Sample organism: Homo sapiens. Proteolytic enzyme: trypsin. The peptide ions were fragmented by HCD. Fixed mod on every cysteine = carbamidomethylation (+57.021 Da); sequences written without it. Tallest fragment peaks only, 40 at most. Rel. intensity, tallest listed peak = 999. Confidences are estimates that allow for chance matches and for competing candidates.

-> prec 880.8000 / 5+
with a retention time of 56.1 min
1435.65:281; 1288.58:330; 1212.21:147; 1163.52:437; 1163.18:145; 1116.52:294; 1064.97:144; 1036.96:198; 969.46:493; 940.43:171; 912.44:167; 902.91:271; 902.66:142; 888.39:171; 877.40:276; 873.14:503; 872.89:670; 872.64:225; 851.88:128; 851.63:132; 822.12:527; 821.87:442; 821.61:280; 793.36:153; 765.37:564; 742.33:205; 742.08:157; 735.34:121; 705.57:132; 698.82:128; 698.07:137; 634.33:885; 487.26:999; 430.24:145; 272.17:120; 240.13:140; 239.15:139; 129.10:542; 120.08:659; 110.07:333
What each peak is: 110.07 (immonium H); 120.08 (immonium F); 239.15 (b2-H2O); 240.13 (b2-NH3); 272.17 (y2); 430.24 (y4); 487.26 (y5); 634.33 (y6); 765.37 (y7); 851.88 (y15-NH3^2+); 912.44 (y8); 969.46 (y9); 1116.52 (y10); 1163.18 (b31^3+); 1163.52 (b31^3+ isotope); 1212.21 (b32^3+); 1288.58 (y12); 1435.65 (y13)
ID: KQYDTYGEEGLKDGHQSSHGDIFSHFFGDFGFMFGGTPR picked at isotope +1
Certainty: 90%
Next best: -
Monoisotopic mass: 4397.9501 Da
Intensity explained: 53%
Bond coverage: 10 of 38
Organism: Homo sapiens
Residues whose order the peaks leave open: K1-F26, G28-D29, G36-T37, P38-R39